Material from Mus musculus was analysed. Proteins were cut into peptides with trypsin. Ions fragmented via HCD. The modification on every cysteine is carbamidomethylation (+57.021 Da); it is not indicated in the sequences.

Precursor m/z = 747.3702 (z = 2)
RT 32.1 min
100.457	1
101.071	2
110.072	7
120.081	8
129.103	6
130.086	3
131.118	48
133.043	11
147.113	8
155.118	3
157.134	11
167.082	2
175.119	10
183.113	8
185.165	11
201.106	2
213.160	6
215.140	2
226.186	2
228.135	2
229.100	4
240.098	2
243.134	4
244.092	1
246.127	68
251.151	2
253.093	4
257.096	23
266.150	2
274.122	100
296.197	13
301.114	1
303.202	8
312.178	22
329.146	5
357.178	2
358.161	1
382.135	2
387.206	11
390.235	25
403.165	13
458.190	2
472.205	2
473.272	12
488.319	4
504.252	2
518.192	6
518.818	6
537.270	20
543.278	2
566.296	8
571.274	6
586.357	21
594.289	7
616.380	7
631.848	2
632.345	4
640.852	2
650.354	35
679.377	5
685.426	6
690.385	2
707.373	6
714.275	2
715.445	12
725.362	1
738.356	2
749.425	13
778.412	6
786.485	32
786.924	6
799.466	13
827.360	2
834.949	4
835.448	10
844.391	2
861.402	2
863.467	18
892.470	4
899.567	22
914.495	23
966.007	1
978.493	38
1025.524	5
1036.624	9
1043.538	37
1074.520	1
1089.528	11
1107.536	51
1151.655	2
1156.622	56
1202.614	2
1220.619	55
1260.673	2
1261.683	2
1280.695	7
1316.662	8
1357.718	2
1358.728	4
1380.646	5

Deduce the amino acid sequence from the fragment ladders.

Since the precursor at m/z 747.3702 has charge 2+, its neutral mass is 1492.726 Da.

Take water plus a proton (19.018) as the start and read the y series from the C-terminus:
y1 147.113: +128.095 = K
y(n) 303.202: +156.089 = possibly R, or G + V
y(n) 390.235: +87.033 = S
y(n) 537.270: +147.035 = M(+15.99)
y(n) 650.354: +113.084 = L/I
y(n) 749.425: +99.071 = V
y(n) 863.467: +114.042 = N
y(n) 978.493: +115.026 = D
y(n) 1107.536: +129.043 = E
y(n) 1220.619: +113.083 = L/I
y(n) 1380.646: +160.027 = C(+57.02)
Subtract the last y ion from the whole peptide (MH+): 113.09 = L/I

From the N-terminus, the b series, with one proton (1.007) as its origin:
b2 274.122: +273.115 = possibly C(+57.02) + L/I, or S + W
b3 387.206: +113.084 = L/I
b(n) 844.391: +457.185 = a stretch of undetermined residues

Result: LCLEDNVLM[+15.9949]S[156.089]K, incomplete where a mass is shown. Leu and Ile weigh the same, so both are written L.

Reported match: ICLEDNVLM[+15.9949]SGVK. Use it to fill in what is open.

- GV: calculated 156.090, observed 156.089
The whole peptide comes to 1492.727 Da, against 1492.726 measured.

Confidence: very strong, 99%
Marked peaks: 129.103 y1-H2O | 130.086 y1-NH3 | 133.043 immonium C(cam) | 147.113 y1 | 185.165 int VL-CO | 213.160 int VL | 215.140 int LE-CO | 243.134 int LE | 246.127 a2 | 274.122 b2 | 303.202 y3 | 329.146 int DNV | 358.161 int LED | 387.206 b3 | 390.235 y4 | 403.165 int CLE | 458.190 int EDNV | 472.205 int LEDN | 473.272 y5-CH4SO | 518.192 int CLED | 537.270 y5 | 586.357 y6-CH4SO | 632.345 y6-H2O | 650.354 y6 | 685.426 y7-CH4SO | 749.425 y7 | 799.466 y8-CH4SO | 827.360 b7-NH3 | 844.391 b7 | 863.467 y8 | 914.495 y9-CH4SO | 978.493 y9 | 1043.538 y10-CH4SO | 1089.528 y10-H2O | 1107.536 y10 | 1156.622 y11-CH4SO | 1202.614 y11-H2O | 1220.619 y11 | 1380.646 y12